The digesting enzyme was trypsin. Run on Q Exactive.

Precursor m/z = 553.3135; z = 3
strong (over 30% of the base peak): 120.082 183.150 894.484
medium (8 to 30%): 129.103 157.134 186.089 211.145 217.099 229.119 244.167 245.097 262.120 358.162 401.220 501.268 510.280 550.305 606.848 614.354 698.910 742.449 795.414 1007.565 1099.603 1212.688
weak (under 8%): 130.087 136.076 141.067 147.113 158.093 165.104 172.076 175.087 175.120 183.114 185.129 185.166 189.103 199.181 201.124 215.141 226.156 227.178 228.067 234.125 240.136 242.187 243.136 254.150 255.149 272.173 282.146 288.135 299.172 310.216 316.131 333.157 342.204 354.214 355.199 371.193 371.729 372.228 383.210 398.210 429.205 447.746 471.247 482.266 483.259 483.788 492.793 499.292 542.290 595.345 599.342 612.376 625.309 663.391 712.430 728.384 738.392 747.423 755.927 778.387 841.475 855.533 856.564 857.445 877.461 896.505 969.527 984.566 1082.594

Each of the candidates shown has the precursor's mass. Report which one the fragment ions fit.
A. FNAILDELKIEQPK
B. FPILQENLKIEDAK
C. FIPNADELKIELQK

Option A. The number of matched b and y ions is 18 for A, 3 for B and 2 for C.

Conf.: almost certain, 99%
Matched peaks: 120.082 imm. F; 129.103 y1-H2O; 130.087 y1-NH3; 147.113 y1; 157.134 AI-CO internal; 158.093 NA-CO internal; 185.129 AI internal; 186.089 NA internal; 199.181 IL-CO internal; 201.124 LD-CO internal; 215.141 EL-CO internal; 226.156 y2-H2O; 227.178 IL internal; 229.119 LD internal; 234.125 a2; 242.187 LK internal; 243.136 EL internal; 244.167 y2; 262.120 b2; 299.172 NAI internal; 316.131 b3-NH3; 333.157 b3; 342.204 ILD internal; 354.214 y3-H2O; 355.199 y3-NH3; 358.162 LDE internal; 371.193 IEQ internal; 371.729 y6^2; 372.228 y3; 471.247 ILDE internal; 483.259 y4-H2O; 483.788 y8-H2O^2; 492.793 y8^2; 499.292 KIEQ internal; 501.268 y4; 550.305 y9^2; 606.848 y10^2; 614.354 y5; 663.391 y11^2; 698.910 y12^2; 742.449 y6; 747.423 y13-NH3^2; 755.927 y13^2; 855.533 y7; 1099.603 y9; 1212.688 y10